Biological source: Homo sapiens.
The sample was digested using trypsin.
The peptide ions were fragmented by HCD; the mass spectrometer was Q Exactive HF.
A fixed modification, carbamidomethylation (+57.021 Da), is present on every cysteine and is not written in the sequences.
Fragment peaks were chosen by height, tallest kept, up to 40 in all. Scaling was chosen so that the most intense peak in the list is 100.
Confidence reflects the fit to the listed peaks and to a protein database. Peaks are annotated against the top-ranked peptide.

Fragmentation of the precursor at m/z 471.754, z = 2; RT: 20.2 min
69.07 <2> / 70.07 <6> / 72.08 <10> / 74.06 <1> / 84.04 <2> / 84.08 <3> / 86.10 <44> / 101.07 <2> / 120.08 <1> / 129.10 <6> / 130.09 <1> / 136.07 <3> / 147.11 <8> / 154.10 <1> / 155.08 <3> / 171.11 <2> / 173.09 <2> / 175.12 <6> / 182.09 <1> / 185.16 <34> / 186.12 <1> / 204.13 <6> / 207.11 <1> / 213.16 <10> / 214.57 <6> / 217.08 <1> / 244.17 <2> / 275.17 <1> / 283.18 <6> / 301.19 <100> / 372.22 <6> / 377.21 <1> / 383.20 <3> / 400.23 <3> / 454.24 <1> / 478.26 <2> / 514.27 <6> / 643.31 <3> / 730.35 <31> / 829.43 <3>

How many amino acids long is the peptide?
It contains 8 residues.

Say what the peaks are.
ion	m/z
y1	175.12
y3	400.23
y4	514.27
y5	643.31
y6	730.35
b2	213.16
y3-NH3	383.20
a2	185.16
SE internal	217.08
imm. P	70.07
imm. V	72.08
imm. E-H2O	84.04
imm. L/I	86.10
imm. Q	101.07

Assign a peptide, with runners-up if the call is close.
IVSENPQR (99%)

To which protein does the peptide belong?
Malonate--CoA ligase ACSF3, mitochondrial (ACSF3, Q4G176), residues 389 to 396.

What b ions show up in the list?
b2.

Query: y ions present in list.
y1, y3, y4, y5 and y6.

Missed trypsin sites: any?
None.